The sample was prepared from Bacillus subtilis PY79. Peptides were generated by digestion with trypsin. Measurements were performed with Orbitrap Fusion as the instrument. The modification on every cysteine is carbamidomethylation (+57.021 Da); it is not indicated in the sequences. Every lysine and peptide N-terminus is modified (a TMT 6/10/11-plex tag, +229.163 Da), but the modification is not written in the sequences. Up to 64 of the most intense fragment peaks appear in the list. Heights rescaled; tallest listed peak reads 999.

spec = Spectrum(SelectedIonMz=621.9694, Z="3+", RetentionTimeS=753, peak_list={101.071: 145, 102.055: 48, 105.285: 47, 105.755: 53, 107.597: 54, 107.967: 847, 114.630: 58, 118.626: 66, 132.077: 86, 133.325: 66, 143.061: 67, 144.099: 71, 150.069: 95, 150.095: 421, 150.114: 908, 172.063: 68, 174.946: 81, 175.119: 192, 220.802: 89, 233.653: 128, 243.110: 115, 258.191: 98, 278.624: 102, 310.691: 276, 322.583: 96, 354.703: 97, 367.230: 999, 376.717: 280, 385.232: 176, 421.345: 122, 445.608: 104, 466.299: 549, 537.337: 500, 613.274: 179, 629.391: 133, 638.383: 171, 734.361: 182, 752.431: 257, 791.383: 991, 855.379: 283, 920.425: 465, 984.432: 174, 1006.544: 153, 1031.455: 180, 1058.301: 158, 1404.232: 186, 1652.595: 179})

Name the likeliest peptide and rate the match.
1. HVATNQEGGQM[Oxidation]QYR | 99%

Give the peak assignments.
101.07,imm(Q)
102.06,imm(E)
175.12,y1
233.65,b2++
243.11,internal GGQ
310.69,b4-H2O++
367.23,b1
376.72,b5++
466.30,b2
537.34,b3
613.27,y4
638.38,b4
734.36,y6-CH4SO
752.43,b5
791.38,y7-CH4SO
855.38,y7
920.43,y8-CH4SO
984.43,y8